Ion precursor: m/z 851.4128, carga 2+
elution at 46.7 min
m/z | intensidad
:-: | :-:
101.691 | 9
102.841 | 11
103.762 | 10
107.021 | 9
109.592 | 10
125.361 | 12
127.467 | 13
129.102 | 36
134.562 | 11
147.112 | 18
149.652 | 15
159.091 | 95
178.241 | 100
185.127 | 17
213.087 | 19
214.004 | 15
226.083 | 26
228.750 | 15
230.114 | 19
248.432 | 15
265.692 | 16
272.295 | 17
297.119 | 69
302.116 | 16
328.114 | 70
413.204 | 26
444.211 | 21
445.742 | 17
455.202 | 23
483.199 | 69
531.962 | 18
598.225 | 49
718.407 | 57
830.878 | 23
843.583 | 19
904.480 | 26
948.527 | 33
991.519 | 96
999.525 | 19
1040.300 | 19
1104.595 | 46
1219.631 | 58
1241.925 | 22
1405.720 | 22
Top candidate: AN(-nh3)GAWDISWGGTDLKK 0.70; or other 0.30
Matched peaks: y1-18 (129.102), y1 (147.112), imm W (159.091), b3 (226.083), b4 (297.119), internal WD (302.116), a5 (455.202), b5 (483.199), b6 (598.225), y7 (718.407), y8 (904.480), y9 (991.519), y10 (1104.595), y11 (1219.631), y12 (1405.720)

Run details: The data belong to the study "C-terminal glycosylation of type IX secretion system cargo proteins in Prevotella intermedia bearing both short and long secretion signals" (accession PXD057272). Organism(s): Prevotella intermedia ATCC 25611 = DSM 20706. The sample: strain: ATCC 25611; medium: brain-heart infusion and tryptic soy broth with hemin, vitamin K and cysteine; time: 24 h growth. The proteins underwent trypsin digestion. The fragmentation method was HCD, and the measurements were made on Orbitrap Fusion Lumos.